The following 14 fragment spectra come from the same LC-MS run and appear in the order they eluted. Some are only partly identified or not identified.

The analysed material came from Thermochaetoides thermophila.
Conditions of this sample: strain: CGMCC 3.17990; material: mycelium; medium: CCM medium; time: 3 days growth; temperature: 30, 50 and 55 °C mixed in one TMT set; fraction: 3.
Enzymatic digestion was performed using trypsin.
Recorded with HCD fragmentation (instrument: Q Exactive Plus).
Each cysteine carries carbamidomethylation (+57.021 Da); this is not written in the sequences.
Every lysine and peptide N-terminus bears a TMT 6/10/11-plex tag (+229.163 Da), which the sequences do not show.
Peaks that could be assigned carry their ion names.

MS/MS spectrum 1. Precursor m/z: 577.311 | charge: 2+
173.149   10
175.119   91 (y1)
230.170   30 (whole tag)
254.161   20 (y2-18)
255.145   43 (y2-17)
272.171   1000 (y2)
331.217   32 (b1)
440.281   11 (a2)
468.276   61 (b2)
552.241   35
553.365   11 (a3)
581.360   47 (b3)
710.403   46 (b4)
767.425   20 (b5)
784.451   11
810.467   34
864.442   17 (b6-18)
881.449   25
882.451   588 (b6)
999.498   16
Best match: THLEGDPR, probability 99%
Monoisotopic mass: 1152.6090 Da
Protein match: Tyrosinase copper-binding domain-containing protein (CTHT_0018720, G0S2W4)

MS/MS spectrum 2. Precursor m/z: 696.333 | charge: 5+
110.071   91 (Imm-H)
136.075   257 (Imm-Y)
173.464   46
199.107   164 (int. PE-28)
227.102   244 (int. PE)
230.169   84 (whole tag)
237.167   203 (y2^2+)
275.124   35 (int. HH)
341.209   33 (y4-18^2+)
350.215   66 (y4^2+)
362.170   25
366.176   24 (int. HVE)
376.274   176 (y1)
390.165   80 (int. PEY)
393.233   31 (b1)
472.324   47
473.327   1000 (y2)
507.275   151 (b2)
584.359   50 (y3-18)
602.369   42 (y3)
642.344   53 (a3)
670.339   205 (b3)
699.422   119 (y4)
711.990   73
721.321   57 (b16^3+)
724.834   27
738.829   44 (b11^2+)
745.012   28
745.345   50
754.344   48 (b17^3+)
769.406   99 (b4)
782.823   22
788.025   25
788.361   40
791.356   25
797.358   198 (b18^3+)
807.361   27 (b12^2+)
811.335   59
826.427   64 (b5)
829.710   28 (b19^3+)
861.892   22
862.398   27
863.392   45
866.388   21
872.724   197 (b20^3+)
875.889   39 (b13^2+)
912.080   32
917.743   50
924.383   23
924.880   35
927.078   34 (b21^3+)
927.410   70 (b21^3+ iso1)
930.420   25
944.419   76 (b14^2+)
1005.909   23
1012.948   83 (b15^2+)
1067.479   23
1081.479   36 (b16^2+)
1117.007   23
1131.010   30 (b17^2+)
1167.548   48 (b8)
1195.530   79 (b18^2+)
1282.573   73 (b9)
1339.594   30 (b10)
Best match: YNYVGPEDDGHHHHHHVEPEYPEPK, probability 99%
Monoisotopic mass: 3476.6328 Da
Protein match: Cytochrome c oxidase subunit 4, mitochondrial (CTHT_0072400, G0SFW7)

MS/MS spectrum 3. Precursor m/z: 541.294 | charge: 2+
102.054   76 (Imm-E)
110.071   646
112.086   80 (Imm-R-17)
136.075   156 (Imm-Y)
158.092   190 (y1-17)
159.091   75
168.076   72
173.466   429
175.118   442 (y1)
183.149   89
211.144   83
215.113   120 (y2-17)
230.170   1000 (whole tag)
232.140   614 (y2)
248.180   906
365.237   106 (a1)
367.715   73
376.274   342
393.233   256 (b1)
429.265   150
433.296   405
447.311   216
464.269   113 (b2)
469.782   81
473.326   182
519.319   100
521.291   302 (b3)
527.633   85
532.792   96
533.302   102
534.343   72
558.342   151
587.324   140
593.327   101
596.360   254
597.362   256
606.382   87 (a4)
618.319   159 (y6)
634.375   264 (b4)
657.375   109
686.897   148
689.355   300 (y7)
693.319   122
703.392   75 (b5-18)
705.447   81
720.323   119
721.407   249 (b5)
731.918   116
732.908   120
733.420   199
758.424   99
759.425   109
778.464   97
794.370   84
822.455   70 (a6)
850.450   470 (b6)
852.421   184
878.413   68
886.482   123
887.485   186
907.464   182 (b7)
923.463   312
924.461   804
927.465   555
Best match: YAGISEGR, probability 99%
Monoisotopic mass: 1080.5767 Da
Protein match: Rhodanese domain-containing protein (CTHT_0072010, G0SFT0)

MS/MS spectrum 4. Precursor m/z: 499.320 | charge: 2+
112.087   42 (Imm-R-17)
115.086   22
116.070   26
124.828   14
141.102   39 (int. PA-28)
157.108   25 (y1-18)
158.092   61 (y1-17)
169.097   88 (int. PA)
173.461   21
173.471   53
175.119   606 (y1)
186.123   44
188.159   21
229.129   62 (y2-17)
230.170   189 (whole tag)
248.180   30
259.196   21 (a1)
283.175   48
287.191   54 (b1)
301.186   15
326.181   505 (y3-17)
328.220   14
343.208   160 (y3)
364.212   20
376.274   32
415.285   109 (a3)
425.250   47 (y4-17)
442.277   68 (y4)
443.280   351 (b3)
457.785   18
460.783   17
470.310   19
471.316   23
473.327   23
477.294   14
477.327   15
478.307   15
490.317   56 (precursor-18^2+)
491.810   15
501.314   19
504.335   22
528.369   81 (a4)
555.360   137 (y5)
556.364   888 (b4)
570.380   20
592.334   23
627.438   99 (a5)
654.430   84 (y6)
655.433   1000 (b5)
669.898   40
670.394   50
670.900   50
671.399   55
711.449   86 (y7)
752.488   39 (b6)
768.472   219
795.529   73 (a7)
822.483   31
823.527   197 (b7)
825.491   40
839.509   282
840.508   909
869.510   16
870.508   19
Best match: GGVIVPAR, probability 99%
Monoisotopic mass: 996.6283 Da
Protein match: Probable alpha/beta-glucosidase agdC (CTHT_0050770, G0SD45)

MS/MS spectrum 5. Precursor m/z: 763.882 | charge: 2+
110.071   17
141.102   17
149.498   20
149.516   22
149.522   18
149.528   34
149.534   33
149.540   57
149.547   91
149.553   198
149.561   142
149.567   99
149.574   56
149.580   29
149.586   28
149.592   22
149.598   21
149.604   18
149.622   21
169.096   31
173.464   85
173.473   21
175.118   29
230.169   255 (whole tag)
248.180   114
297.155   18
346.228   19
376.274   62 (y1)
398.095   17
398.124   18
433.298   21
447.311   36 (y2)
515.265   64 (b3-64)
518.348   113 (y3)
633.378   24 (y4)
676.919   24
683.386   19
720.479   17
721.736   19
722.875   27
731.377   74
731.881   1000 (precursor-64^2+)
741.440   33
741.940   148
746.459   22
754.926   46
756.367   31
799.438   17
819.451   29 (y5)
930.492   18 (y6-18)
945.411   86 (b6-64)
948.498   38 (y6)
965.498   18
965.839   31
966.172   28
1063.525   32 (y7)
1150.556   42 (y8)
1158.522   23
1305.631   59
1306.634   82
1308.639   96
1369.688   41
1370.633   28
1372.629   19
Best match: M(ox)SDEWDAAK, probability 90%
Monoisotopic mass: 1525.7488 Da
Protein match: Uncharacterized protein (CTHT_0033870, G0S5W5)

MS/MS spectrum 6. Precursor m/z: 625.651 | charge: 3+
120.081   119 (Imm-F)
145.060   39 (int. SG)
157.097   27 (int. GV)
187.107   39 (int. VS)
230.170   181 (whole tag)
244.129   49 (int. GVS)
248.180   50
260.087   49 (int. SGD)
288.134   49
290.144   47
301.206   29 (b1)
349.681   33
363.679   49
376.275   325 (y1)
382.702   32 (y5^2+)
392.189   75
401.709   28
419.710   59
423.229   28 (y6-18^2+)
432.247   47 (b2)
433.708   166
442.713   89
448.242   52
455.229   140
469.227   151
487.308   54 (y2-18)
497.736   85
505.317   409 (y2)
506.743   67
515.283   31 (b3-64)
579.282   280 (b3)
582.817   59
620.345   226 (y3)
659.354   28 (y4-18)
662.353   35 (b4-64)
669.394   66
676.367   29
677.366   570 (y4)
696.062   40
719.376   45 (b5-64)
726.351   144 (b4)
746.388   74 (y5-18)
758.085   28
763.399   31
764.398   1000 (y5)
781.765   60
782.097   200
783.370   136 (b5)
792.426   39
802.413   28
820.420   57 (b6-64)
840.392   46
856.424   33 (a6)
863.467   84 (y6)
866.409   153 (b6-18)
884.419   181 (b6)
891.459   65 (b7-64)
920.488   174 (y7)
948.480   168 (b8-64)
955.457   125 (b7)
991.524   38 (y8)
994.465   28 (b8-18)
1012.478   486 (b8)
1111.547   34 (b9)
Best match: AMM(ox)FGTAGVSGDEK, probability 55% / AM(ox)MFGTAGVSGDEK, probability 40%
The fragments leave the site open.
Protein match: Aminopeptidase (CTHT_0067310, G0SGR7)

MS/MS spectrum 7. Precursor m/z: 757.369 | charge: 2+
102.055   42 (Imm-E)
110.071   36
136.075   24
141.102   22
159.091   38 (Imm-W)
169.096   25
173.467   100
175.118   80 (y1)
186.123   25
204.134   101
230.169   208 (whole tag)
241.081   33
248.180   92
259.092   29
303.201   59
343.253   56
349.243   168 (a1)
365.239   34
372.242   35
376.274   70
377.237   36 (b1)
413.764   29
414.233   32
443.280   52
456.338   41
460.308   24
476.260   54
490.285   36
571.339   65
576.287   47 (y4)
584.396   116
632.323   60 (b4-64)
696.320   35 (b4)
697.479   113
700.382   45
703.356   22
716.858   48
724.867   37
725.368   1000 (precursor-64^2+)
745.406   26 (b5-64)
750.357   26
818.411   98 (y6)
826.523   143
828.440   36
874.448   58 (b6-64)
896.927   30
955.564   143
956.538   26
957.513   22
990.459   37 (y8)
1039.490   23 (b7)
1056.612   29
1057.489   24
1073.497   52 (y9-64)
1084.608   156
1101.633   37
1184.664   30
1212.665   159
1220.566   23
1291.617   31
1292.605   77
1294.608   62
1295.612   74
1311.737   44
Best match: FM(ox)GDIETWNR, probability 90%
Monoisotopic mass: 1512.7234 Da
Protein match: threonine--tRNA ligase (CTHT_0048800, G0SB41)

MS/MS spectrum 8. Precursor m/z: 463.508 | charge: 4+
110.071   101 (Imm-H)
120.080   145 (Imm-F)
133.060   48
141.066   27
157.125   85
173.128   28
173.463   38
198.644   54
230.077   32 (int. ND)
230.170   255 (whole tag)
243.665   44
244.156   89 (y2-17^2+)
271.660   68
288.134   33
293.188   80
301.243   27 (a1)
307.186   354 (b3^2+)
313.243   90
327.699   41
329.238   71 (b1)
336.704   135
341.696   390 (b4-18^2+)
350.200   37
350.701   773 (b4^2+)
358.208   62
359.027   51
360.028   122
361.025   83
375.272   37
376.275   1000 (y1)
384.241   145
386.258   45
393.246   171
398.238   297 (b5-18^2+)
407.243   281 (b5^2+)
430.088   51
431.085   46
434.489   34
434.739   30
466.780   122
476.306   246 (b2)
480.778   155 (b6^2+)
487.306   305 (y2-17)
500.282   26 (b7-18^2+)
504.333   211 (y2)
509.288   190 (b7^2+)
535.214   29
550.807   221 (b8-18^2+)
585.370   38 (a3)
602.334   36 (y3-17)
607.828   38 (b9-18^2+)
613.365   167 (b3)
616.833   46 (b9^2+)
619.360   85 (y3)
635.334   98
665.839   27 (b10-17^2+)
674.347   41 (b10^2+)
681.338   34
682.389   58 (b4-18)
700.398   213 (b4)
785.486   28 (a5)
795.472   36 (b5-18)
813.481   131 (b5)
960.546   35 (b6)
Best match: VFHSLFGTNDQK, probability 99%
Monoisotopic mass: 1850.0092 Da
Protein match: Probable enoyl-CoA hydratase, mitochondrial (CTHT_0070770, G0SFG9)

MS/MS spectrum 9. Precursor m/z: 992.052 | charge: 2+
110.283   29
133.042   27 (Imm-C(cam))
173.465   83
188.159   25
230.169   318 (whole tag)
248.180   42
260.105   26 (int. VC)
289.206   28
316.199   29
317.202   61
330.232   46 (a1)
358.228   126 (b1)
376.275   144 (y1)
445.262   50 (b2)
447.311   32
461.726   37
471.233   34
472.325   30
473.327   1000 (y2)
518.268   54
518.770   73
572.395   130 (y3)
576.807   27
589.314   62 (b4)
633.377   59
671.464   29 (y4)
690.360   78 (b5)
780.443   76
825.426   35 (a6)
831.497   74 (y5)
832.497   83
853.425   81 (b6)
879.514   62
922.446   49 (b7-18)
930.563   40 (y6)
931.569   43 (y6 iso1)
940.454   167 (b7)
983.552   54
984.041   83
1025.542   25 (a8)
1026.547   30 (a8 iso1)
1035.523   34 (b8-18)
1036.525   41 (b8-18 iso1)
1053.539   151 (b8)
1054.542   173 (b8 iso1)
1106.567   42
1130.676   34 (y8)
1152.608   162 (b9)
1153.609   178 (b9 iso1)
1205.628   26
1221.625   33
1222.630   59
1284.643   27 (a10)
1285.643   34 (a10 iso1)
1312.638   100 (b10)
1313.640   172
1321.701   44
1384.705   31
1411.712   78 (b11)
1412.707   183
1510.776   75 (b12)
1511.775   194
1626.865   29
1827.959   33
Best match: QSGSTYSLVCVVPK, probability 99%
Monoisotopic mass: 1982.0912 Da
Protein match: Carbon-sulfur lyase-like protein (CTHT_0051380, G0SDD3)
Apparently also in the isolation window: SPNSNTYIVFGEAK/2 at m/z 993.04, with y2 447.31, y4 633.38, y5 780.44, y6 879.51, b8 1106.57, b9 1205.63

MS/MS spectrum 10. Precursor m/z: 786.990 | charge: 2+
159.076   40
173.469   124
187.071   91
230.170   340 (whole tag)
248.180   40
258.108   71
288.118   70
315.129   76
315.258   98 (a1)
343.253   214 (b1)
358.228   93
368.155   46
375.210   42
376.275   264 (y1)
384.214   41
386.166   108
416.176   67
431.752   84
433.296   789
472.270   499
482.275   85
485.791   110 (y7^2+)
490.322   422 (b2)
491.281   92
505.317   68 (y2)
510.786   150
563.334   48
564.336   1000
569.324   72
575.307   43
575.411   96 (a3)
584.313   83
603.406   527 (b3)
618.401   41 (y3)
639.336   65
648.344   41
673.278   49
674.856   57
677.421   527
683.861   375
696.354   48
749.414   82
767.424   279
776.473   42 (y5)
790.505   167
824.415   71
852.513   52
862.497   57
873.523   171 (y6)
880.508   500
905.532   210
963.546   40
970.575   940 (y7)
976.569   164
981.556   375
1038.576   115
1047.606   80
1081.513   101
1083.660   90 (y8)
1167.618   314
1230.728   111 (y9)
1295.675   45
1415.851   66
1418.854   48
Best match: IFLPPSALEK, probability 99%
Monoisotopic mass: 1571.9693 Da
Protein match: Putative ubiquitin fusion degradation protein (CTHT_0006190, G0RYC4)

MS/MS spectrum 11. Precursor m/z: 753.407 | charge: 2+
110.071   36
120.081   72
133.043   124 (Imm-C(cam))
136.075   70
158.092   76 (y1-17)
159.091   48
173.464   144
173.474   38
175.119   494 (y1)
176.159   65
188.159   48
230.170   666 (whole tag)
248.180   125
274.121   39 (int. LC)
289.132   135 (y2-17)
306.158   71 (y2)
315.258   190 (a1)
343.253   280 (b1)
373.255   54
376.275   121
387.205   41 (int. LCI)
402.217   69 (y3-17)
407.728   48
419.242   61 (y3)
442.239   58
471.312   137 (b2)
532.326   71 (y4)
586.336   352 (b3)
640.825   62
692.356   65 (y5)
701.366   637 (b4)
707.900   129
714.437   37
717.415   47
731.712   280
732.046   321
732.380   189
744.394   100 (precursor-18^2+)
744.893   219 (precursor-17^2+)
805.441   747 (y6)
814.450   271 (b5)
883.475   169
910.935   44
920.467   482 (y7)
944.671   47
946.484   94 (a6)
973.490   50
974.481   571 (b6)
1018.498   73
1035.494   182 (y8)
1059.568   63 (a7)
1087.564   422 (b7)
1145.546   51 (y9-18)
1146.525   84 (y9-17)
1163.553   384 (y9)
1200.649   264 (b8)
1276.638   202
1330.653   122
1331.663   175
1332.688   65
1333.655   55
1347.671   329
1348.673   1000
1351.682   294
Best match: LQDDLCIIMR, probability 90%
Monoisotopic mass: 1504.7945 Da
Protein match: Phospho-2-dehydro-3-deoxyheptonate aldolase (CTHT_0044960, G0S988)

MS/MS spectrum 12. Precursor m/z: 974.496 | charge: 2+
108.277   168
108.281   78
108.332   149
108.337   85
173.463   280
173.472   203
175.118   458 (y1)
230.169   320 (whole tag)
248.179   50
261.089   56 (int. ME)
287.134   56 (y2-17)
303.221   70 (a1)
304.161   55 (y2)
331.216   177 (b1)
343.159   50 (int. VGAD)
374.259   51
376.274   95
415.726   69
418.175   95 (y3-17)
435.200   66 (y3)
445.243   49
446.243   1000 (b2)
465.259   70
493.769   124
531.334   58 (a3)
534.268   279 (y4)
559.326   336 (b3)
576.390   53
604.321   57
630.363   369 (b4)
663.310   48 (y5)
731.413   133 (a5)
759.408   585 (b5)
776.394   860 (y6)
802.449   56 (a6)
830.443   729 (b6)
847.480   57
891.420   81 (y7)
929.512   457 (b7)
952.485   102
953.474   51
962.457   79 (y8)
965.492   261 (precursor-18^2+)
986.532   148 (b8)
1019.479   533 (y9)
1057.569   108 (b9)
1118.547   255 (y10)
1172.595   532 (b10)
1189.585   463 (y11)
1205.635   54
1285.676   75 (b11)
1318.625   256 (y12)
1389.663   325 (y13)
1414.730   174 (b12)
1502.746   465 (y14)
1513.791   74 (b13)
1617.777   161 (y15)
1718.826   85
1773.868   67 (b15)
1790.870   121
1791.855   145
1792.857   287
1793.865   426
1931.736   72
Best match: TDLAEAVGADLEVMER, probability 99%
Monoisotopic mass: 1946.9822 Da
Protein match: Urease accessory protein ureG-like protein (CTHT_0002190, G0RZ97)

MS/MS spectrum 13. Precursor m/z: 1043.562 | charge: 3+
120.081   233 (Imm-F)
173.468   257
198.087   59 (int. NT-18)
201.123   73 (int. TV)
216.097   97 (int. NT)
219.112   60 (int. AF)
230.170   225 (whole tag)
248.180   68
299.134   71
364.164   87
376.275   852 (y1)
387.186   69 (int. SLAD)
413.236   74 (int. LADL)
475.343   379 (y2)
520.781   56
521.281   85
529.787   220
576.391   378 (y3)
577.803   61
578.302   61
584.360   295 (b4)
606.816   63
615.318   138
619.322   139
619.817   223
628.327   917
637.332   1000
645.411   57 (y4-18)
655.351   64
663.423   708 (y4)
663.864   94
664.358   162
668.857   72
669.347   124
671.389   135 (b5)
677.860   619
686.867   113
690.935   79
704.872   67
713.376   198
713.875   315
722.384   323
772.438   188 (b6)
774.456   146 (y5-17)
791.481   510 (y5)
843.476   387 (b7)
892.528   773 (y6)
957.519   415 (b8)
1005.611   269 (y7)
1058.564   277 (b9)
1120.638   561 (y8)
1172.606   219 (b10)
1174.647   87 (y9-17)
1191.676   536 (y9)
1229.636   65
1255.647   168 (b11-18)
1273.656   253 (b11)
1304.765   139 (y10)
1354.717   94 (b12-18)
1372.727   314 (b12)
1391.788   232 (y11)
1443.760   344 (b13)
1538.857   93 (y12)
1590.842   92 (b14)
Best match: TGPVSTANTNTVAFFSLADLTQSTVK, probability 99%
Monoisotopic mass: 3127.6807 Da
Protein match: Glucose-methanol-choline oxidoreductase N-terminal domain-containing protein (CTHT_0047270, G0S9V1)

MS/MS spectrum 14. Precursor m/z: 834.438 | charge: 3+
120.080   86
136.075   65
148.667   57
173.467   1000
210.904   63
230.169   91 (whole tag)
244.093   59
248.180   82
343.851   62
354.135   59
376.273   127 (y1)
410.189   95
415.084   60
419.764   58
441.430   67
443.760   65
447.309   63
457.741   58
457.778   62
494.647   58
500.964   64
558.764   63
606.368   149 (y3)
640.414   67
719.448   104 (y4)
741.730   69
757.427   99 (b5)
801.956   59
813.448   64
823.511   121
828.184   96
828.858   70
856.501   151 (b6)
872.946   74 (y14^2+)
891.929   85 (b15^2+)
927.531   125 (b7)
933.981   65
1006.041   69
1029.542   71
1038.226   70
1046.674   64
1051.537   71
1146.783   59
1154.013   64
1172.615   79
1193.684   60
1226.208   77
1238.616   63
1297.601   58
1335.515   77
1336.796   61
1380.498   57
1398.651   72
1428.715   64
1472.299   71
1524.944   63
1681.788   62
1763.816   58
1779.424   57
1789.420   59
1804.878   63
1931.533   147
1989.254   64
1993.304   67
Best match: DGEIIVAGCESDVAHLETK, probability 90%
Monoisotopic mass: 2500.2885 Da
Protein match: Survival factor 1 (CTHT_0031420, G0S4L4)